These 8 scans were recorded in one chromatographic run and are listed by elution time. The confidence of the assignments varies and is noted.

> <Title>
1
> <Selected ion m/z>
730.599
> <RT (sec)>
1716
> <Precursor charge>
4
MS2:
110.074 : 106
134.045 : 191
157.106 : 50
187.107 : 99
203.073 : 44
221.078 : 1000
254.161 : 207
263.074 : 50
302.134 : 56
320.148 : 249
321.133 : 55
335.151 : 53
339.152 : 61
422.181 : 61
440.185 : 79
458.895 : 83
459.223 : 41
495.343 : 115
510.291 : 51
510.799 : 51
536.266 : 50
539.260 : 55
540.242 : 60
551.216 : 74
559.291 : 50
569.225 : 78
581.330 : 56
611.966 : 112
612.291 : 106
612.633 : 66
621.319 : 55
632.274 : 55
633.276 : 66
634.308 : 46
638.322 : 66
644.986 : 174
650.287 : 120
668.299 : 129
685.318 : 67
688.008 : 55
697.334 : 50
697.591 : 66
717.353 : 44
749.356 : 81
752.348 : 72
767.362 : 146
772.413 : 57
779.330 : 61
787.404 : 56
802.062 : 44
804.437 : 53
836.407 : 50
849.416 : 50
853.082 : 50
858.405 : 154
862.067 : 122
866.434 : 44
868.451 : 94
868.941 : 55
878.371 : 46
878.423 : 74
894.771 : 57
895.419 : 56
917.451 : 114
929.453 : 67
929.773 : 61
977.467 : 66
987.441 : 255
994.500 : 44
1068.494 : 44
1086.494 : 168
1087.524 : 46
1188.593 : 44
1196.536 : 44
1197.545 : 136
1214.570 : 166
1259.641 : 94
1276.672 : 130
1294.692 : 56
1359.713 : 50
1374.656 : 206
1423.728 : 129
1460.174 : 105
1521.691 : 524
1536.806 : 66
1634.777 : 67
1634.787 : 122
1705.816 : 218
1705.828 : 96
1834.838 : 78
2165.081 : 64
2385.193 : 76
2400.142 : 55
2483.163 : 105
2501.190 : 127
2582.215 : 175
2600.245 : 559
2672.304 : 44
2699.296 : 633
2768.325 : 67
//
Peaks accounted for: {"imm. H": 110.07, "y1": 134.05, "int(VS)": 187.11, "y2": 221.08, "b2": 254.16, "y3-H2O": 302.13, "y3": 320.15, "b12+++": 458.90, "b4": 495.34, "b9-H3PO4++": 510.29, "b9++": 559.29, "b11-H3PO4++": 581.33, "b16+++": 611.97, "b11-H2O++": 621.32, "y12-H2O++": 634.31, "b17+++": 644.99, "b18+++": 688.01, "b13-H2O++": 752.35, "b15-H3PO4++": 804.44, "y8": 858.41, "b16-H3PO4++": 868.45, "b16++": 917.45, "b25+++": 929.45, "y9": 987.44, "y10-H2O": 1068.49, "y10": 1086.49, "b10": 1188.59, "y11-H2O": 1196.54, "y11-NH3": 1197.55, "y11": 1214.57, "b11": 1259.64, "b12-H3PO4": 1276.67, "b12": 1374.66, "b13-H3PO4": 1423.73, "b13": 1521.69, "b14-H3PO4": 1536.81, "b14": 1634.78, "b15": 1705.82, "b20-H3PO4": 2165.08, "b21": 2400.14, "b22-H2O": 2483.16, "b22": 2501.19, "b23-H2O": 2582.22, "b23": 2600.25, "b24": 2699.30, "b25-H2O": 2768.33}
Best match: RPLKPS(+79.97)RSDAADM(+15.99)LAQVESNHTVVSD
Match probability: 0.60
Alternative assignments: RPLKPSRS(+79.97)DAADM(+15.99)LAQVESNHTVVSD - 0.35

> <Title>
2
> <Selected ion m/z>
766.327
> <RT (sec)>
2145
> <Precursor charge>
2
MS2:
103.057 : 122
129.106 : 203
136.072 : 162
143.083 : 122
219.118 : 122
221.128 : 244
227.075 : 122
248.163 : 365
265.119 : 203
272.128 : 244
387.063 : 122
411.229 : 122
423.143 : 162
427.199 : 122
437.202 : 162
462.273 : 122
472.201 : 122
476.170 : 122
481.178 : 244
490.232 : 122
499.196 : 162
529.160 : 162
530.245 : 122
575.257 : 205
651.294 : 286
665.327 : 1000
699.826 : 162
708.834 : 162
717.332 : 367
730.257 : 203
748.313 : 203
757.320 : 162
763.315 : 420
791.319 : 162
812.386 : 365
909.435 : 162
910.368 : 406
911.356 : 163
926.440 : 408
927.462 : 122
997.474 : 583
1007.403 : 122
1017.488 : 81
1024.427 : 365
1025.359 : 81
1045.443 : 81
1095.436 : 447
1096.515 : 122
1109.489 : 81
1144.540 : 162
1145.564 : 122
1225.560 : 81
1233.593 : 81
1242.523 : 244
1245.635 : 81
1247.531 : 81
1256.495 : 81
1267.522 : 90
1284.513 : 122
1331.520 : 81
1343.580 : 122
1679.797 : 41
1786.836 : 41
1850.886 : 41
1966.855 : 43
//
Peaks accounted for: {"y2": 248.16, "int(YT)": 265.12, "b3-H2O": 272.13, "y3": 411.23, "b4": 437.20, "b5-H2O": 490.23, "y7-H3PO4": 665.33, "p-H3PO4++": 717.33, "p-H2O++": 757.32, "y7": 763.32, "y8-H3PO4": 812.39, "y8": 910.37, "y9-H3PO4": 926.44, "y10-H3PO4": 997.47, "y9-NH3": 1007.40, "y9": 1024.43, "y10": 1095.44, "y11-H3PO4": 1144.54, "y11": 1242.52, "b12": 1284.51, "y12": 1343.58}
Best match: TSTFANFGS(+79.97)GAYTK
Match probability: 0.99
Mods: phosphorylation on S9
Bonds covered: 8 of 13
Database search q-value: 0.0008
Order taken from the database: T1-S2, G8-A11, T13-K14

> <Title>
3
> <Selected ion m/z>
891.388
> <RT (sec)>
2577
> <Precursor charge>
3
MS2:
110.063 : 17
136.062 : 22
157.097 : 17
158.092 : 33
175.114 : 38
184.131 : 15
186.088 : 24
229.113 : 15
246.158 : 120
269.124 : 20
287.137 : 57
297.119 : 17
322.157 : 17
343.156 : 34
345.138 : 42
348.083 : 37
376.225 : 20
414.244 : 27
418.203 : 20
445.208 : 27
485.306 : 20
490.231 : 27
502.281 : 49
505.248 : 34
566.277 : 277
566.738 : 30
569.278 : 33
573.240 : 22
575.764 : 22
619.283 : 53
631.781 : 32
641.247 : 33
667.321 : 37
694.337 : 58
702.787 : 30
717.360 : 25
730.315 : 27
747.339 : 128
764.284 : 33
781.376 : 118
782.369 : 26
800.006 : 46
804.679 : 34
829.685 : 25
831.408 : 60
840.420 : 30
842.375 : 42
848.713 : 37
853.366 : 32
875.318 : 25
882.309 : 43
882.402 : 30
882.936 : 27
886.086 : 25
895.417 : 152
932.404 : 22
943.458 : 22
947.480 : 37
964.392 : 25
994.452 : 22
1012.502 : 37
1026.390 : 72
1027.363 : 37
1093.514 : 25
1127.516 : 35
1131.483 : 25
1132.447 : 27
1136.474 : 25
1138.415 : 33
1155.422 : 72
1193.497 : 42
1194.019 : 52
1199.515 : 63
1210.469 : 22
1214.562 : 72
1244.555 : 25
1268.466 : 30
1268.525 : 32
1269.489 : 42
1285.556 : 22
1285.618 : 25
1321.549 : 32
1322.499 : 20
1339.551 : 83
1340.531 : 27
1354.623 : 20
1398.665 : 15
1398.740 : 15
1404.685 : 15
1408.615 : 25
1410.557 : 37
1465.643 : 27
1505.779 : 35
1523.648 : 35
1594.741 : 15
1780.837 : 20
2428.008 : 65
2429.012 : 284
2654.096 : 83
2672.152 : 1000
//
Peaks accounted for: {"a2": 158.09, "b2": 186.09, "y2": 246.16, "b3-H2O": 269.12, "b3": 287.14, "y4": 418.20, "y6": 619.28, "y7-NH3": 730.32, "y7": 747.34, "b7": 764.28, "y22+++": 853.37, "b8-NH3": 875.32, "y15-NH3++": 882.40, "b11-H2O": 1131.48, "b11-NH3": 1132.45, "y19++": 1136.47, "y8": 1155.42, "y20++": 1193.50, "b12-H2O": 1244.56, "y9": 1268.53, "y10-H2O": 1321.55, "y10-NH3": 1322.50, "y10": 1339.55, "y11": 1410.56, "y12": 1523.65, "p": 2672.15}
Best match: NATNM(+15.99)TDQVSALAAIC(+305.07)QNSGDAR
Match probability: 0.90
Mods: oxidation on M5 and glutathionylation on C16
Bonds covered: 14 of 22
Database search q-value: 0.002
Order taken from the database: M5-D7, Q8-A11, N18-S19, G20-D21, A22-R23

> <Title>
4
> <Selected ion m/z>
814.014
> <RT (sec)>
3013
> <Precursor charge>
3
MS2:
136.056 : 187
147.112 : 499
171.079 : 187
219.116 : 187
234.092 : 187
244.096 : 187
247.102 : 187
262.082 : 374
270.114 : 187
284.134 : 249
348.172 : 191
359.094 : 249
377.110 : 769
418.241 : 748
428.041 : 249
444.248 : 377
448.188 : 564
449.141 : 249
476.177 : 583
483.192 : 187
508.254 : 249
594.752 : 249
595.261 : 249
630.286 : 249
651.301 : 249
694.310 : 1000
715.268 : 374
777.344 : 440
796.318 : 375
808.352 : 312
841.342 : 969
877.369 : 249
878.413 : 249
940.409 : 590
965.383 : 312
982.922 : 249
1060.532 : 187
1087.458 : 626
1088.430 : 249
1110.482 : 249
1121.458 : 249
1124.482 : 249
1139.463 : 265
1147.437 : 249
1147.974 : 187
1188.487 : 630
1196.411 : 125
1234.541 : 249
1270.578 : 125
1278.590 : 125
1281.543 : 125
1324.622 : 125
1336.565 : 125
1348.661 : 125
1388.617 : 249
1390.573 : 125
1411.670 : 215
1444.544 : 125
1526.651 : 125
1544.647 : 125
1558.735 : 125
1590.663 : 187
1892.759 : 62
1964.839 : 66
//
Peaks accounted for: {"y1": 147.11, "a2": 234.09, "b2": 262.08, "b3": 377.11, "b4": 476.18, "y10++": 594.75, "y11++": 651.30, "y6": 694.31, "p-NH3+++": 808.35, "b9": 965.38, "y18++": 982.92, "y9": 1087.46, "b11-H2O": 1121.46, "b11": 1139.46, "y10": 1188.49, "b12-H2O": 1234.54, "y12": 1388.62, "y14": 1590.66, "y18": 1964.84}
Best match: C(+57.02)TDVSSTVDSSLTMVM(+31.99)GEDM(+15.99)VK
Match probability: 0.45
Alternative assignments: C(+57.02)TDVSSTVDSSLTM(+31.99)VMGEDM(+15.99)VK - 0.40

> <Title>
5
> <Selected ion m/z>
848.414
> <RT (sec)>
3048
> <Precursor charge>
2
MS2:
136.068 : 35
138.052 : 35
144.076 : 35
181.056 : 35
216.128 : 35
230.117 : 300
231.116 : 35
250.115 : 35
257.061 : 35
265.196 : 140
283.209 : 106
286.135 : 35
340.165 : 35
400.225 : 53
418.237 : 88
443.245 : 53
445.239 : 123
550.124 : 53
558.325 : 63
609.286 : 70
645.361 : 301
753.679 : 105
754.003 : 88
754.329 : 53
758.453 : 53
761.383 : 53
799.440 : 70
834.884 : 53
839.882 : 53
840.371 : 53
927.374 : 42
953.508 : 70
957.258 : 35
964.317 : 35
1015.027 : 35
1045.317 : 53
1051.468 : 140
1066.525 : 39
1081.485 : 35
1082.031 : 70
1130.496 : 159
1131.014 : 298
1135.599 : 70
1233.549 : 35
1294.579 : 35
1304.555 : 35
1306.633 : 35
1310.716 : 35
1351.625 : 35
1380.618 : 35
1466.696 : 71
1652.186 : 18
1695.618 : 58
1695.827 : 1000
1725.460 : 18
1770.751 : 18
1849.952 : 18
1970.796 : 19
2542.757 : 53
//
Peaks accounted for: {"y2": 230.12, "y4": 445.24, "y5": 558.33, "y6": 645.36, "y7": 758.45, "y14++": 761.38, "p-H3PO4++": 799.44, "b10-H3PO4": 953.51, "b10": 1051.47, "y13-H3PO4": 1310.72, "y12": 1351.63, "b14": 1466.70, "p": 1695.83}
Best match: SSLGSES(+79.97)PLISISKPN
Match probability: 0.80
Alternative assignments: SSLGS(+79.97)ESPLISISKPN - 0.10; SSLGS(+79.97)ESPLISLSKPN - 0.10

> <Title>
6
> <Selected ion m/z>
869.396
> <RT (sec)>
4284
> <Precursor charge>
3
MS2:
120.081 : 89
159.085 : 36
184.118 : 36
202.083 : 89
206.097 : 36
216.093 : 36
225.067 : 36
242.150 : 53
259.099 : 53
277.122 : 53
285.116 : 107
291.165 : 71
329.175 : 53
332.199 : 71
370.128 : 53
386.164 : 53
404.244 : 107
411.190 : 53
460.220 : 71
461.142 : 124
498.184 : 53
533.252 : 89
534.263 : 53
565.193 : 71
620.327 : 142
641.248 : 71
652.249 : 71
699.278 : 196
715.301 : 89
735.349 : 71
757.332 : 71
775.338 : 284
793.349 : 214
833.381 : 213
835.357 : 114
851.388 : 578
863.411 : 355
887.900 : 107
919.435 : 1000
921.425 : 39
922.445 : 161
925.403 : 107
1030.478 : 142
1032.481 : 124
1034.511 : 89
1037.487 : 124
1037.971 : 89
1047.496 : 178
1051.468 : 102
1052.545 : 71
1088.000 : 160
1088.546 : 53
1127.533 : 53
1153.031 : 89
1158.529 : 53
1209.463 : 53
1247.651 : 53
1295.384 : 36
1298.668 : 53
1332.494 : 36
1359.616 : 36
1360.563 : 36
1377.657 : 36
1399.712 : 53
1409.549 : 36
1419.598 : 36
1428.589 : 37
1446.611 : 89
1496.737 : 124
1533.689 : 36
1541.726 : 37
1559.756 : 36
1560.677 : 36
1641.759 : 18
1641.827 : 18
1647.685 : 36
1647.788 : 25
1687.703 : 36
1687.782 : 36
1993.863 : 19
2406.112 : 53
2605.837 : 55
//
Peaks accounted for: {"imm. F": 120.08, "b2": 202.08, "int(IAG)": 242.15, "b3-H2O": 285.12, "y3": 291.17, "y4": 404.24, "y9++": 460.22, "y6": 620.33, "y7": 735.35, "y17++": 887.90, "y9": 919.44, "y10-NH3": 1030.48, "y20++": 1037.49, "y10": 1047.50, "y21++": 1088.00, "b14-H2O": 1428.59, "b14": 1446.61}
Best match: SNTETGEIAGTFESIQPSDTDLGSK with a sodium ion in place of a proton (+21.982 Da) (unlocalised)
Match probability: 0.40

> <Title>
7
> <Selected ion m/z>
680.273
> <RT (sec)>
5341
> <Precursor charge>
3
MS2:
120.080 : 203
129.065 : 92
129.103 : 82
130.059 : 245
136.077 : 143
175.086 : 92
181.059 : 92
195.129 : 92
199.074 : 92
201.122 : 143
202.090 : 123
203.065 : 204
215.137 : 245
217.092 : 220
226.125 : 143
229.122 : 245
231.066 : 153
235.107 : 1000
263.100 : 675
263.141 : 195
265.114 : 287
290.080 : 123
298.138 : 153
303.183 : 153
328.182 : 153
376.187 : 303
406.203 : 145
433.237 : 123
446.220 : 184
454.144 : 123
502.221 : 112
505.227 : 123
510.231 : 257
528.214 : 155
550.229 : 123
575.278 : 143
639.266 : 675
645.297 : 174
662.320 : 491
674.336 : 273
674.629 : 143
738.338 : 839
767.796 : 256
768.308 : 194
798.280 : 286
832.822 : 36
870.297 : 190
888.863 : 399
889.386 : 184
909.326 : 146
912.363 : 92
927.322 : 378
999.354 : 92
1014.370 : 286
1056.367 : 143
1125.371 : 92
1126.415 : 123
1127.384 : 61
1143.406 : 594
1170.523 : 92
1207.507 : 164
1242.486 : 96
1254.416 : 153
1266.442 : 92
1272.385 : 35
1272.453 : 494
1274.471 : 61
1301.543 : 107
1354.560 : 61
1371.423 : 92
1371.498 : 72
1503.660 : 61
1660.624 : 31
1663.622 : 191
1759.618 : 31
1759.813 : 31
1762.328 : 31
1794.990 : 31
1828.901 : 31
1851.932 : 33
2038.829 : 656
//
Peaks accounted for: {"imm. F": 120.08, "imm. Y": 136.08, "a2": 235.11, "b2": 263.10, "y2": 303.18, "b3": 376.19, "b4": 505.23, "y10++": 767.80, "y12++": 888.86, "y5-H2O": 909.33, "y5": 927.32, "y6": 1056.37, "y7": 1143.41, "y8-H2O": 1254.42, "y8": 1272.45, "y9": 1371.50, "y11": 1663.62}
Best match: DFLEYVESESC(+305.07)EQR
Match probability: 0.85
Mods: glutathionylation on C11
Bonds covered: 9 of 13
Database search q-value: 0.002
Order taken from the database: D1-F2, S10-E12, Q13-R14

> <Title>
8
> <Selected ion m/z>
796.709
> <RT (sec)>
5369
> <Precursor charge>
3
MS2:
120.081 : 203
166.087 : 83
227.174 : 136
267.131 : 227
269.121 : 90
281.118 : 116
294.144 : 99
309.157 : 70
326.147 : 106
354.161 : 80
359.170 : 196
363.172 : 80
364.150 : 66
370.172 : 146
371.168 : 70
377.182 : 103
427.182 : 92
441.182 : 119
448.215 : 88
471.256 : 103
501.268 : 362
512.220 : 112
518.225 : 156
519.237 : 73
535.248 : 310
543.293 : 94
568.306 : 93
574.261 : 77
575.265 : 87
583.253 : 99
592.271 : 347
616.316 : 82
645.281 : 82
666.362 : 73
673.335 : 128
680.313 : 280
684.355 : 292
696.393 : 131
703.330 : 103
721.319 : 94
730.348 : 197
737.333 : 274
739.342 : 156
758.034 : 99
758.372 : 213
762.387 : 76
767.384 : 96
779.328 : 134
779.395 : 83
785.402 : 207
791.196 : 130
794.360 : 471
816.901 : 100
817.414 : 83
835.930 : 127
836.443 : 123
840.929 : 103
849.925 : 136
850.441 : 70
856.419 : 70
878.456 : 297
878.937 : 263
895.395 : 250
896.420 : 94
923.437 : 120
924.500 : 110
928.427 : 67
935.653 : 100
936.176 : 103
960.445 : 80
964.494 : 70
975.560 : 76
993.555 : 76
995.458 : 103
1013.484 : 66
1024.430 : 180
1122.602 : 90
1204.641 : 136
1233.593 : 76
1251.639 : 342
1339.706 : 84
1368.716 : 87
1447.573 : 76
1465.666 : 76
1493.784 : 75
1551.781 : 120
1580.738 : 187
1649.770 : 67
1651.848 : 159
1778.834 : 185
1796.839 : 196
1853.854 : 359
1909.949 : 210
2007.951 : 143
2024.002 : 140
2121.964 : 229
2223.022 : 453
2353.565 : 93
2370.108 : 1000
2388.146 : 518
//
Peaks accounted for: {"imm. F": 120.08, "y1": 166.09, "y2": 267.13, "int(GPGN)": 326.15, "b3": 359.17, "y3-H2O": 363.17, "y3-NH3": 364.15, "int(PGNT)": 370.17, "b8++": 471.26, "y5-NH3": 518.23, "y5": 535.25, "b5": 543.29, "b10++": 568.31, "y6-H2O": 574.26, "y6": 592.27, "b12-H3PO4++": 684.36, "y7-H2O": 721.32, "y7": 739.34, "b7": 785.40, "b15-H3PO4++": 849.93, "b16-H3PO4++": 878.46, "y9": 923.44, "b8-NH3": 924.50, "b18-H2O++": 995.46, "b11-H3PO4": 1204.64, "y13": 1447.57, "b12": 1465.67, "b14-H3PO4": 1551.78, "b14": 1649.77, "b15-H2O": 1778.83, "b15": 1796.84, "b16": 1853.85, "b18-H3PO4": 1909.95, "b18": 2007.95, "b19-H3PO4": 2024.00, "b19": 2121.96, "b20": 2223.02}
Best match: RSDAILERPPS(+79.97)YPSFGPGNTF
Match probability: 0.98
Mods: phosphorylation on S11
Bonds covered: 12 of 20
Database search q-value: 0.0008
Order taken from the database: R1-D3, A4-I5, L6-E7, S11-Y12, P13-S14, P17-G18

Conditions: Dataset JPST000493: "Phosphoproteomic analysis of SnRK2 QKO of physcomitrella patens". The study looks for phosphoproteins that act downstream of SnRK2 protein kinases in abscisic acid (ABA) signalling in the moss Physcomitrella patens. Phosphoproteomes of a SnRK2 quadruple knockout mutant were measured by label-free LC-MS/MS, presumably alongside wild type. The sample: organism: Physcomitrella patens. Protein cleavage by trypsin. The instrument in this experiment was TripleTOF 5600.